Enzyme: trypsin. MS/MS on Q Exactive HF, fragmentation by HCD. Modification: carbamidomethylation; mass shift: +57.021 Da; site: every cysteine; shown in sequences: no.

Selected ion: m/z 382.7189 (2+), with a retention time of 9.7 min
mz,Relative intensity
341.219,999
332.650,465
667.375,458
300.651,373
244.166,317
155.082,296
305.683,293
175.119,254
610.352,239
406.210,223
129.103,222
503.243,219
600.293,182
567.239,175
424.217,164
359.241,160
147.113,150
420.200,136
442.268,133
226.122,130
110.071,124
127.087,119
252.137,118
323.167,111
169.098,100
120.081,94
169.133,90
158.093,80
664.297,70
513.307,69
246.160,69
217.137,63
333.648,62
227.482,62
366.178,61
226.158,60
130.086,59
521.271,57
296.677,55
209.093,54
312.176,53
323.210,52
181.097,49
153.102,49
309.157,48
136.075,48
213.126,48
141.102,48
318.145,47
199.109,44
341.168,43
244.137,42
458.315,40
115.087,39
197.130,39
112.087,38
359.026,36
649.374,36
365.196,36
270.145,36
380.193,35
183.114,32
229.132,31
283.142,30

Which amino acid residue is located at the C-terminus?
K, that is, lysine.

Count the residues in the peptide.
The peptide is 8 residues long.

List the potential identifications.
PGPATPPK - 99%

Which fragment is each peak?
127.087 (a2), 129.103 (y1-H2O), 130.086 (y1-NH3), 141.102 (internal PA-CO), 147.113 (y1), 155.082 (b2), 169.098 (internal PA), 181.097 (internal TP-H2O), 199.109 (internal TP), 213.126 (y4-NH3 2+), 226.158 (y2-H2O), 244.166 (y2), 252.137 (b3), 270.145 (internal PAT), 296.677 (y6-H2O 2+), 305.683 (y6 2+), 323.167 (b4), 323.210 (y3-H2O), 341.219 (y3), 406.210 (b5-H2O), 424.217 (b5), 442.268 (y4), 513.307 (y5), 521.271 (b6), 610.352 (y6), 649.374 (y7-H2O), 667.375 (y7)

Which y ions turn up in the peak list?
y1, y2, y3, y4, y5, y6 and y7.

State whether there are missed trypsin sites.
No, none.

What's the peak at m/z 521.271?
The ion b6 gives the peak at m/z 521.271; it corresponds to the first 6 residues (PGPATP), charge 1+.